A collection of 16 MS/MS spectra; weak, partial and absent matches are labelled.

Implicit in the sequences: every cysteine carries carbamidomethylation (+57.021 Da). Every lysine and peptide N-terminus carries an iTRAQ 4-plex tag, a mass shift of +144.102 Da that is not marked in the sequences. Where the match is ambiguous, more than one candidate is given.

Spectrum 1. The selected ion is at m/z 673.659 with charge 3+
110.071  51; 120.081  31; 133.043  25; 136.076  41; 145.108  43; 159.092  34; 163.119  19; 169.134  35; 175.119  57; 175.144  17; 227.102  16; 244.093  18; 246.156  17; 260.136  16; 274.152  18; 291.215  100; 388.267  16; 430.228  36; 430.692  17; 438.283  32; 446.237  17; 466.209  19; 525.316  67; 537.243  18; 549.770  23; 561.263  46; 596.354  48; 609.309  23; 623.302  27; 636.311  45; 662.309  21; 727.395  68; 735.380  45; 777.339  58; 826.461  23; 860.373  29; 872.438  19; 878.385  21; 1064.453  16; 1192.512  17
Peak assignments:
immonium F	120.081
cleaved tag	145.108
DQ internal	244.093
a1	246.156
b1	274.152
y1	291.215
y2	438.283
b3	446.237
y3	525.316
b4	561.263
y4	596.354
b5	662.309
y5	727.395
b6	777.339
y6	826.461
b7-H2O	860.373
b7	878.385
b9	1064.453
b10	1192.512
Peptide: ETADTDTADQVMASFK via the M+1 peak
P(correct): 0.99
Measured neutral mass: 2017.955 Da (M+1 peak)

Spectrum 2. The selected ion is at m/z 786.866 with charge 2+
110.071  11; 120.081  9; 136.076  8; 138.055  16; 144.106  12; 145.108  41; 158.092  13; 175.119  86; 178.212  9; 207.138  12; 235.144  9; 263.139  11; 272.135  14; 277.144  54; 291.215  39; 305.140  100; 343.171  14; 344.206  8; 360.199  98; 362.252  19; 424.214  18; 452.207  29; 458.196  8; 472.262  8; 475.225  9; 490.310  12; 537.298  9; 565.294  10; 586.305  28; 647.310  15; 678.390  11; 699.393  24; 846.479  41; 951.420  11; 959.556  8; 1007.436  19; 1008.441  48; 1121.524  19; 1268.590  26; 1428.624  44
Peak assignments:
immonium F	120.081
cleaved tag	145.108
y1-NH3	158.092
y1	175.119
y2-NH3	272.135
a1	277.144
b1	305.140
y3-NH3	343.171
y3	360.199
a2	424.214
b2	452.207
y4-NH3	458.196
y4	475.225
a3	537.298
b3	565.294
y6	647.310
y10	1007.436
y10 13C	1008.441
Peptide: CFLGSSETADANR via the M+1 peak
P(correct): 0.99
Measured neutral mass: 1571.717 Da (M+1 peak)

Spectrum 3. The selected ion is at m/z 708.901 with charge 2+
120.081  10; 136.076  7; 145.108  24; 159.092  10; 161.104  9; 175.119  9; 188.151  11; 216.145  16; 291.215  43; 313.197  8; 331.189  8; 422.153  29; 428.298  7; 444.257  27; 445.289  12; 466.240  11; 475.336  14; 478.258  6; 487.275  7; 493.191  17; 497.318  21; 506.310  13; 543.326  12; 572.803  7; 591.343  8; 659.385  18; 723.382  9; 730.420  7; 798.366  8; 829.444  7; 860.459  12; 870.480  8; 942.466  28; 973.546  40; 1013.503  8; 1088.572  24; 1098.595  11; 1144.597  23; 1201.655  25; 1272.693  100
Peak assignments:
immonium F	120.081
cleaved tag	145.108
a1	188.151
b1	216.145
y1	291.215
b3	444.257
y3	475.336
y7^2+	487.275
y6	860.459
b7	942.466
y7	973.546
b8	1013.503
y8	1088.572
y9	1201.655
Peptide: AIDLFTDAIK plus a sodium ion in place of a proton (+21.982 Da), site not determined
P(correct): 0.90
Measured neutral mass: 1415.787 Da

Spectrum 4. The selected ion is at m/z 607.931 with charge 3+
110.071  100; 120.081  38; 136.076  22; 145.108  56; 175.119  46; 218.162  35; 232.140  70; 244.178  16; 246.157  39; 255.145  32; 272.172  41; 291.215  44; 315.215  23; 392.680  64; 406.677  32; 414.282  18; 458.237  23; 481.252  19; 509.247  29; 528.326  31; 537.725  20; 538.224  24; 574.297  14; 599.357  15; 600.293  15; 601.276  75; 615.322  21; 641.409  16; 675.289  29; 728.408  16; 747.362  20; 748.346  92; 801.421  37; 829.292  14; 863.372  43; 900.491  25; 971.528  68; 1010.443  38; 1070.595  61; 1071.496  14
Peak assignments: no assignments
Peptide: none found
Measured neutral mass: 1820.771 Da

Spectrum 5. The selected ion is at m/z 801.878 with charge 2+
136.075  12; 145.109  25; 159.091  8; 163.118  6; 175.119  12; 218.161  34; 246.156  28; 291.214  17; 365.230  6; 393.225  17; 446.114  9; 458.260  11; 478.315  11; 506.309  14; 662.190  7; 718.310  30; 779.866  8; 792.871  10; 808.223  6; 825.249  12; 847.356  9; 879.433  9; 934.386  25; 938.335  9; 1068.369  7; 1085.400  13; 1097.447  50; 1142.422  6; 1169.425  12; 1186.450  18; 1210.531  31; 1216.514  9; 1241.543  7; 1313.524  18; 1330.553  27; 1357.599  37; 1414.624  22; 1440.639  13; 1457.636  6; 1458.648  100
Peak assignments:
immonium Y	136.075
cleaved tag	145.109
a1	218.161
b1	246.156
y1	291.214
a2	365.230
b2	393.225
a3	478.315
b3	506.309
precursor-H2O^2+	792.871
y5	847.356
y6	934.386
y7	1097.447
y8	1210.531
y9	1357.599
Peptide: TFLYSEMCNK with a sodium ion in place of a proton (+21.982 Da) (unlocalised)
P(correct): 0.90
Measured neutral mass: 1601.741 Da

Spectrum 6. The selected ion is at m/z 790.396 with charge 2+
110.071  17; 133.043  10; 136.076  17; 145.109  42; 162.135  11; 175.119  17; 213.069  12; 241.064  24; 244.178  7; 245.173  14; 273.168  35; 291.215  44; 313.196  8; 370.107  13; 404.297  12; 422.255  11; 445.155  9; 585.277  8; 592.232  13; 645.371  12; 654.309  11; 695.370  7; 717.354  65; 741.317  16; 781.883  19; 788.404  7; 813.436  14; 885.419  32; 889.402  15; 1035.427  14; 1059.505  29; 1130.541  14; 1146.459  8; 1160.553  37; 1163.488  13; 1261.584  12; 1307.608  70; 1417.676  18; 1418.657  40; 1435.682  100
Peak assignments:
immonium C(cam)	133.043
cleaved tag	145.109
a1	245.173
b1	273.168
y1	291.215
y2	422.255
y10^2+	654.309
y4	695.370
precursor-NH3^2+	781.883
b7	885.419
y6	889.402
y8	1059.505
y9	1160.553
Peptide: QFTGLGDCIMK and a sodium ion in place of a proton (+21.982 Da), position not fixed by the fragments
P(correct): 0.90
Measured neutral mass: 1578.777 Da

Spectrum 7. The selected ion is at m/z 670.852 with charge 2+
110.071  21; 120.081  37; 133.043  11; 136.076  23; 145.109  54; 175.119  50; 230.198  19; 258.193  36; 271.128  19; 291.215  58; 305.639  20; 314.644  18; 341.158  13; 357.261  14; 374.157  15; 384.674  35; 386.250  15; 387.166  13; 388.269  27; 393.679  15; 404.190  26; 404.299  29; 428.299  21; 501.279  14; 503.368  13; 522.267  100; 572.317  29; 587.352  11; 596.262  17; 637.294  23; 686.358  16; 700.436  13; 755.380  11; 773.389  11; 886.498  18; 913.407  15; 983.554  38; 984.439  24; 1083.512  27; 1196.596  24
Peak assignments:
immonium F	120.081
cleaved tag	145.109
y1	175.119
a1	230.198
b1	258.193
b2	357.261
b3	428.299
y4	522.267
y5	637.294
y7	913.407
y8	984.439
y9	1083.512
Peptide: IVAFEN(deam)AFER
P(correct): 0.99
Measured neutral mass: 1339.689 Da

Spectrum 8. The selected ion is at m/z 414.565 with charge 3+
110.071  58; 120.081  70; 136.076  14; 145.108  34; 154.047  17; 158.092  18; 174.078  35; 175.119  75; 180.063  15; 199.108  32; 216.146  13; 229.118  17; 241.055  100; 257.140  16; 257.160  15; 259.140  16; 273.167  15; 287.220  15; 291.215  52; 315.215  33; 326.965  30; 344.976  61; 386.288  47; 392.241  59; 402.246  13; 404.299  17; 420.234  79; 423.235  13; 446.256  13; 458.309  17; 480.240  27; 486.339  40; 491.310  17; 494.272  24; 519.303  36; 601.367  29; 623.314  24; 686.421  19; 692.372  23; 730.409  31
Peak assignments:
immonium F	120.081
cleaved tag	145.108
y1-NH3	158.092
y1	175.119
b1	216.146
y2-NH3	259.140
b2	273.167
a3	392.241
b3	420.234
y3	423.235
a4	491.310
y4	494.272
b4	519.303
y5	623.314
Peptide: AGFVVEAFTR via the M+1 peak
P(correct): 0.99
Measured neutral mass: 1240.673 Da (M+1 peak)

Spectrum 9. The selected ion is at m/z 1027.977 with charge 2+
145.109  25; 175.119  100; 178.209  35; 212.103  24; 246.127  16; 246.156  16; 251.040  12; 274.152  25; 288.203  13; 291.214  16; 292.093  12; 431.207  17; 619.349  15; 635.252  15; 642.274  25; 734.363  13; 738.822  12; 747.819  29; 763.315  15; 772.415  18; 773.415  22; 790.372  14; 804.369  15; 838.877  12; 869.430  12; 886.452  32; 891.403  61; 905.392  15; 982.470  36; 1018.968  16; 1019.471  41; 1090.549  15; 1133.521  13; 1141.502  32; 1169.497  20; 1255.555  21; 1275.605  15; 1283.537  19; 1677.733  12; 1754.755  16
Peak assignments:
cleaved tag	145.109
y1	175.119
NP internal	212.103
a1	246.156
b1	274.152
y2	288.203
y3-NH3	431.207
b5	635.252
b6	763.315
y6	772.415
y15-H2O^2+	838.877
y7-NH3	869.430
y7	886.452
y16^2+	891.403
b8	905.392
precursor-H2O^2+	1018.968
precursor-NH3^2+	1019.471
a10	1141.502
b10	1169.497
y11-NH3	1275.605
b11	1283.537
y15-NH3	1677.733
Peptide: ESCGGQAAIENPNLCLR with a sodium ion in place of a proton (+21.982 Da); the site is not settled
P(correct): 0.90
Measured neutral mass: 2053.939 Da

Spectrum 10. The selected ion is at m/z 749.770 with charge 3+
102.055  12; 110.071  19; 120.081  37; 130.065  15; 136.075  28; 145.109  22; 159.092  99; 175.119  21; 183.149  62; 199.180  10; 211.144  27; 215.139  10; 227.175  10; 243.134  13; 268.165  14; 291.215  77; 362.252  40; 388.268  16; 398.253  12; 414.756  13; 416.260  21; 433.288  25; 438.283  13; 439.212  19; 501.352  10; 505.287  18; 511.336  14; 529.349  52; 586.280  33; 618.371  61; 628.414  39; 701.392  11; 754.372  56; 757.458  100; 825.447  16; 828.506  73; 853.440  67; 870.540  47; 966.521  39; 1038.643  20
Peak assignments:
immonium E	102.055
immonium F	120.081
cleaved tag	145.109
PI-CO internal	183.149
II-CO internal	199.180
PI internal	211.144
IE-CO internal	215.139
II internal	227.175
IE internal	243.134
PAV internal	268.165
y1	291.215
y2	362.252
y7^2+	414.756
y3-NH3	416.260
y3	433.288
b2	439.212
b3	586.280
y5	618.371
b5	754.372
a6	825.447
y7	828.506
b6	853.440
b7	966.521
y9	1038.643
Peptide: FM(ox)FPAVIIEPIPIGQAAK via the M+1 peak
P(correct): 0.99
Measured neutral mass: 2246.288 Da (M+1 peak)

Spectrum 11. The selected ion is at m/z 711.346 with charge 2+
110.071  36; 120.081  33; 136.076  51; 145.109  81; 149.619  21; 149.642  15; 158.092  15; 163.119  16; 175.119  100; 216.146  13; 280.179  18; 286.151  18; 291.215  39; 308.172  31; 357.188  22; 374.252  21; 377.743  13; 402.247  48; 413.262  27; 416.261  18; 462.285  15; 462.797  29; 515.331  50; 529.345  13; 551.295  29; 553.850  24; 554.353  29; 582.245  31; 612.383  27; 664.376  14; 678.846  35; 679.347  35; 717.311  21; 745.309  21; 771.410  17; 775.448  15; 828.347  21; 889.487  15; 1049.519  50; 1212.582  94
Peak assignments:
immonium Y	136.076
cleaved tag	145.109
y1-NH3	158.092
y1	175.119
a1	280.179
y2-NH3	286.151
b1	308.172
y3	416.261
y4	529.345
b3	582.245
y5-CH4SO	612.383
precursor-CH4SO^2+	678.846
precursor-CH4SO^2+ 13C	679.347
a4	717.311
b4	745.309
y6-CH4SO	775.448
b5-CH4SO	828.347
y7-CH4SO	889.487
y8-CH4SO	1049.519
Peptide: YCNYM(ox)ILQR via the M+1 peak
P(correct): 0.99
Measured neutral mass: 1420.677 Da (M+1 peak)

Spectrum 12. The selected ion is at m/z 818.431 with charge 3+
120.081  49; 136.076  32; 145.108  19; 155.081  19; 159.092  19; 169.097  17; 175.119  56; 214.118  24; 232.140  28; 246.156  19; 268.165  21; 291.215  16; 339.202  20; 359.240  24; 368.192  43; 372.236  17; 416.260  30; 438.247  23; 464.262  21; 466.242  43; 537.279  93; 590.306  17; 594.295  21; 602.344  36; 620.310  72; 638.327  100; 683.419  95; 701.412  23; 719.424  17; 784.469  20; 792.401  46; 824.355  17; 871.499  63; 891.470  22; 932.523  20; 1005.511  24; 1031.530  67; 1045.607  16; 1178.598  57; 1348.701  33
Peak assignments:
immonium F	120.081
cleaved tag	145.108
PG internal	155.081
PA internal	169.097
y1	175.119
VN internal	214.118
b1	232.140
PAV internal	268.165
PAVA internal	339.202
PGVN internal	368.192
y4	416.260
a3	438.247
b3	466.242
b4	537.279
b5-H2O	620.310
b5	638.327
y7	683.419
y8	784.469
b7	792.401
y9	871.499
b8	891.470
b9	1005.511
y10	1031.530
y11	1178.598
y13	1348.701
Peptide: SSFATPGVNVGLFCSTPAVALGR via the M+1 peak
P(correct): 0.99
Measured neutral mass: 2452.271 Da (M+1 peak)

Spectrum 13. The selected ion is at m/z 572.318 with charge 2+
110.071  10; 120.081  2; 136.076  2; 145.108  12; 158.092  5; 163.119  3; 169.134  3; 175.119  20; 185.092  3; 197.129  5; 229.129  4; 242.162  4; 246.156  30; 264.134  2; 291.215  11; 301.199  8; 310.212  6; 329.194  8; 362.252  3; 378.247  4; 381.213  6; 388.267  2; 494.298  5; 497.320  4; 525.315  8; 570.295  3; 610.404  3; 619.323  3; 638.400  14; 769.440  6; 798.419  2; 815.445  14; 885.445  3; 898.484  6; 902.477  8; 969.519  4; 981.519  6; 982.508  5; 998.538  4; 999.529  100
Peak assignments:
cleaved tag	145.108
y1-NH3	158.092
PV-CO internal	169.134
y1	175.119
SP internal	185.092
PV internal	197.129
y2-NH3	229.129
b1	242.162
y2	246.156
a2	301.199
PVL internal	310.212
b2	329.194
a4	497.320
b4	525.315
PVLME internal	570.295
a5	610.404
y5	619.323
b5	638.400
b6	769.440
y7-NH3	798.419
y7	815.445
y8-NH3	885.445
b7	898.484
y8	902.477
b8	969.519
Peptide: PSPVLMEAR
P(correct): 0.99
Measured neutral mass: 1142.621 Da

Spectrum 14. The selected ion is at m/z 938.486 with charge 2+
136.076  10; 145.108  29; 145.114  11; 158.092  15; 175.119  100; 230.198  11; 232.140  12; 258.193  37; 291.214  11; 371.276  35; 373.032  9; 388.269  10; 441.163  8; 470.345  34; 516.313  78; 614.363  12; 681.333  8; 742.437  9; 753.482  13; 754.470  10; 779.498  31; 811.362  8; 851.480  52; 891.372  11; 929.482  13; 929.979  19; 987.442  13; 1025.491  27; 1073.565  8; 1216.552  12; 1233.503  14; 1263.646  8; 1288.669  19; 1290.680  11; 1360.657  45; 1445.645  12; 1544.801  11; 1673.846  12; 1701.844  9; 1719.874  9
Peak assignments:
immonium Y	136.076
cleaved tag	145.108
y1-NH3	158.092
y1	175.119
a1	230.198
b1	258.193
b2	371.276
b3	470.345
y4	516.313
b6	851.480
precursor-H2O^2+	929.482
precursor-NH3^2+	929.979
y9	1025.491
b11	1360.657
a14	1673.846
b14	1701.844
Peptide: IIVIMDSYGSDLVER + a sodium ion in place of a proton (+21.982 Da) (site open)
P(correct): 0.40
Measured neutral mass: 1874.957 Da

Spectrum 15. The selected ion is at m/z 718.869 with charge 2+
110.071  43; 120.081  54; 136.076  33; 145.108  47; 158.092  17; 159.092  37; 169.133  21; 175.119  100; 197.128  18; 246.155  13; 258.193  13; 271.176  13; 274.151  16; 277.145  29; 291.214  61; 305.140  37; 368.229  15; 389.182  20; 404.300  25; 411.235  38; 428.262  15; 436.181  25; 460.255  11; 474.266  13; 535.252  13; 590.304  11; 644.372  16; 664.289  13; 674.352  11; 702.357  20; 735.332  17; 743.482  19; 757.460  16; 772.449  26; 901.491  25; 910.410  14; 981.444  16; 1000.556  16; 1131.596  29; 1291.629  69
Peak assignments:
cleaved tag	145.108
y1-NH3	158.092
immonium W	159.092
y1	175.119
y2-NH3	271.176
a1	277.145
b1	305.140
b2	436.181
b3	535.252
b4	664.289
b5	735.332
y6	772.449
y7	901.491
y8	1000.556
y9	1131.596
Peptide: CMVEAWNLLR via the M+1 peak
P(correct): 0.99
Measured neutral mass: 1435.723 Da (M+1 peak)

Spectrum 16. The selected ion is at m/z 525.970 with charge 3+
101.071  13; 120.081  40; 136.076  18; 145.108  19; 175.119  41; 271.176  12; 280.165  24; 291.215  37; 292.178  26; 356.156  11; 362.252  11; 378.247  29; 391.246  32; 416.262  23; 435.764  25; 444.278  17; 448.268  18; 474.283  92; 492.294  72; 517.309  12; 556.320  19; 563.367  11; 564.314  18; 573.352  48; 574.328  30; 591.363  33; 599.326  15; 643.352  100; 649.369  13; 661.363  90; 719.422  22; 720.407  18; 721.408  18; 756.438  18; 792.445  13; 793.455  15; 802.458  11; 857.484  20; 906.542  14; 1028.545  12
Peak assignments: no assignments
Peptide: no reliable match
Measured neutral mass: 1574.888 Da

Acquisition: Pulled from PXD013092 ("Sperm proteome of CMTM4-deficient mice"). The sample derives from Mus musculus. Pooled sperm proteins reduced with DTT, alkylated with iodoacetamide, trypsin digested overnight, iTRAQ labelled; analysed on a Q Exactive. Experimental condition: material: sperm; itraq mix: Cmtm4 knockout and wild type. The peptides result from digestion with trypsin. Tandem mass spectra were obtained on Q Exactive.